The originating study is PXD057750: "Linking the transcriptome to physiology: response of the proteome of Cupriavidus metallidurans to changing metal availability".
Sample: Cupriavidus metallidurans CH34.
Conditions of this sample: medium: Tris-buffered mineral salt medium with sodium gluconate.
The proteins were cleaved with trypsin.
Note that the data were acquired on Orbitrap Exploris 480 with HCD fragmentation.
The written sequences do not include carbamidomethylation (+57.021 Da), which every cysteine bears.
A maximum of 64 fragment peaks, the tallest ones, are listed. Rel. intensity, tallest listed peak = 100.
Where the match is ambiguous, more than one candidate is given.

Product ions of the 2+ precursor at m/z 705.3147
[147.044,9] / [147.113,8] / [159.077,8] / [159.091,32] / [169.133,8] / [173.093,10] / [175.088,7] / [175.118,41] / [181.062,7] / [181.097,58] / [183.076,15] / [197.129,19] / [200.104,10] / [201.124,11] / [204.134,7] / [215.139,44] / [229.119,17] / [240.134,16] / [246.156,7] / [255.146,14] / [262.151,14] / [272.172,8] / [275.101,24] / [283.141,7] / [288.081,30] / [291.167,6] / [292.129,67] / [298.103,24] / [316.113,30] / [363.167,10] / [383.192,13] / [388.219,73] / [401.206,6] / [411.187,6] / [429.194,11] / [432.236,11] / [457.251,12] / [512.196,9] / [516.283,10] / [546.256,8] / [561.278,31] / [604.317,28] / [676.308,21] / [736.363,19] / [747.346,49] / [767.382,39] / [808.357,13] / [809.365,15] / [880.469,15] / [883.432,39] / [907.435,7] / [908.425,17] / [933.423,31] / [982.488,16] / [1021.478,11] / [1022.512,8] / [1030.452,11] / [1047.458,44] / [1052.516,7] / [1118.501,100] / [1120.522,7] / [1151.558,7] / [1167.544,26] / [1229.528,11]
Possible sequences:
#1 YQANWADEWAR (0.99)
Chemical formula: C64H84N18O19; Monoisotopic mass: 1408.6160 Da; Precursor error: -0.8 ppm; Intensity explained: 37%; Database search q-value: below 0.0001; Protein's organism: Cupriavidus metallidurans
Peak assignments:
[147.044,9] <?> / [147.113,8] <?> / [159.077,8] <?> / [159.091,32] <imm(W)> / [169.133,8] <?> / [173.093,10] <?> / [175.088,7] <?> / [175.118,41] <y_1> / [181.062,7] <?> / [181.097,58] <?> / [183.076,15] <?> / [197.129,19] <?> / [200.104,10] <?> / [201.124,11] <?> / [204.134,7] <?> / [215.139,44] <?> / [229.119,17] <?> / [240.134,16] <?> / [246.156,7] <y_2> / [255.146,14] <?> / [262.151,14] <?> / [272.172,8] <?> / [275.101,24] <b_2-NH3> / [283.141,7] <?> / [288.081,30] <?> / [291.167,6] <?> / [292.129,67] <b_2> / [298.103,24] <?> / [316.113,30] <?> / [363.167,10] <b_3> / [383.192,13] <?> / [388.219,73] <?> / [401.206,6] <?> / [411.187,6] <?> / [429.194,11] <?> / [432.236,11] <y_3> / [457.251,12] <?> / [512.196,9] <?> / [516.283,10] <?> / [546.256,8] <?> / [561.278,31] <y_4> / [604.317,28] <?> / [676.308,21] <y_5> / [736.363,19] <?> / [747.346,49] <y_6> / [767.382,39] <?> / [808.357,13] <?> / [809.365,15] <?> / [880.469,15] <?> / [883.432,39] <?> / [907.435,7] <?> / [908.425,17] <?> / [933.423,31] <y_7> / [982.488,16] <?> / [1021.478,11] <?> / [1022.512,8] <?> / [1030.452,11] <?> / [1047.458,44] <y_8> / [1052.516,7] <?> / [1118.501,100] <y_9> / [1120.522,7] <?> / [1151.558,7] <?> / [1167.544,26] <?> / [1229.528,11] <y_10-NH3>
Further peaks fit a co-eluting peptide: EADLVFGYGAPSGK, 2+, precursor 705.85. Ions: y_1 (147.113) | y_2 (204.134) | y_3 (291.167) | b_3 (316.113) | y_4 (388.219) | y_8 (736.363) | y_9 (883.432)